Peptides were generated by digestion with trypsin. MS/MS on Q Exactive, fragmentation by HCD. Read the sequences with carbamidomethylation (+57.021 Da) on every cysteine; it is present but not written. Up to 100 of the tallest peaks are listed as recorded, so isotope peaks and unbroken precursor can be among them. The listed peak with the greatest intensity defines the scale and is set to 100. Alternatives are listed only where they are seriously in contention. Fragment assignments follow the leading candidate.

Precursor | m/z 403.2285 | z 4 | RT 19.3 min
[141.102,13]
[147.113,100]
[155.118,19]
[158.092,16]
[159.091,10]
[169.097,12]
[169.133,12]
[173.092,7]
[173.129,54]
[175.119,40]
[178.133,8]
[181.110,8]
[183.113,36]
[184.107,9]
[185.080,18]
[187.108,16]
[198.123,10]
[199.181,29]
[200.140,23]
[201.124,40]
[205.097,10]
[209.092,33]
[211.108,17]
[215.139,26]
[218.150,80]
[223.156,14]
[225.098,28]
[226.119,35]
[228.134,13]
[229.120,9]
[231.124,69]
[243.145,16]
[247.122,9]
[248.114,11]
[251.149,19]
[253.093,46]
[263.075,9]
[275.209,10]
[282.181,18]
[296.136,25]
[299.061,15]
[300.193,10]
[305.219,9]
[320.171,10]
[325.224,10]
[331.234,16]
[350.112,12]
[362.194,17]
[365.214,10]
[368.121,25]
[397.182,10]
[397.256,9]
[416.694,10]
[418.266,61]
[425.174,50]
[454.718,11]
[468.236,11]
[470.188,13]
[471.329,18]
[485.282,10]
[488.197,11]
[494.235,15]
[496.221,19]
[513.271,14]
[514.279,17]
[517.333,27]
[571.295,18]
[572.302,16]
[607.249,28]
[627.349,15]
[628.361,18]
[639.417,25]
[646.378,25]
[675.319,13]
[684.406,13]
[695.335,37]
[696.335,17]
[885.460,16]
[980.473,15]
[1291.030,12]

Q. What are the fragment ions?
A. 147.113 y1, 199.181 a2, 200.140 y2-H2O, 201.124 y2-NH3, 218.150 y2, 282.181 internal VSL-H2O, 300.193 internal VSL, 331.234 y3, 368.121 internal HDD, 418.266 y4, 488.197 internal DDKE, 517.333 y5, 571.295 y10 2+, 628.361 y6-H2O, 646.378 y6

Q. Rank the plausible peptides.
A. ILNKHDDKEVSLAK [very high]

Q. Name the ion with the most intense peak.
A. The m/z 147.113 peak is y1, meaning the last residue (K), charge 1+.

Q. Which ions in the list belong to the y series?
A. y1, y2, y3, y4, y5, y6 and y10.

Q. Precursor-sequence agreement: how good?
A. +0.9 ppm, based on a calculated m/z of 403.2282.